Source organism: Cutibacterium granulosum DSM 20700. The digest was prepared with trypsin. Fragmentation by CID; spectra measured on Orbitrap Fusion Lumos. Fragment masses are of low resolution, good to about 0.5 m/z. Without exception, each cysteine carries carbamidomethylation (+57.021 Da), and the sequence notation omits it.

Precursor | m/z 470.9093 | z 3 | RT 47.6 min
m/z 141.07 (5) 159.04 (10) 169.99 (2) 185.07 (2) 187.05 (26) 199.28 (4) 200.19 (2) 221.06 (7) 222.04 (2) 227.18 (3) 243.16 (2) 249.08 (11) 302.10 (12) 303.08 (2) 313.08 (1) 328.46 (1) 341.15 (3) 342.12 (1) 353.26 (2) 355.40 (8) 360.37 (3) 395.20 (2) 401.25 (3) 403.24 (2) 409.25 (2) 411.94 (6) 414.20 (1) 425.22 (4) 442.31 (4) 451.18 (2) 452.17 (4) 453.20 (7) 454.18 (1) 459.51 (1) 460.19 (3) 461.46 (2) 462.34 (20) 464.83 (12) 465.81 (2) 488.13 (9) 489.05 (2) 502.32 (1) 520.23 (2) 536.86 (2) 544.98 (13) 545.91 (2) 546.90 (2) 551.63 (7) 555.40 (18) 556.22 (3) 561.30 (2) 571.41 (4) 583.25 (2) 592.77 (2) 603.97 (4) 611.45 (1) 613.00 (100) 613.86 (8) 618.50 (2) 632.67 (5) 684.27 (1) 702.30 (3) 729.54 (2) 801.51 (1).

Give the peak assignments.
360.37  y3 +ANR
249.08  y4++ +H
355.40  y6++ +VL
411.94  y7++ +L
462.34  y8++ +T
555.40  y9++ +W
613.00  y10++ +D
187.05  b2 +GE
302.10  b3 +D
488.13  b4 +W
702.30  b6 +TL
401.25  b7++ +V
464.83  precursor-H2O+++
159.04  imm(W)
489.05  b4 isotope

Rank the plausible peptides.
GEDWTLVLHANR (near certain, 99%)

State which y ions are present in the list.
y3, y4, y6, y7, y8, y9 and y10.

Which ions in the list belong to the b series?
b2, b3, b4, b6 and b7.

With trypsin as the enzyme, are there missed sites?
Missed sites: 0.

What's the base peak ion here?
It is y10++ at m/z 613.00: the last 10 residues (DWTLVLHANR), charge 2+.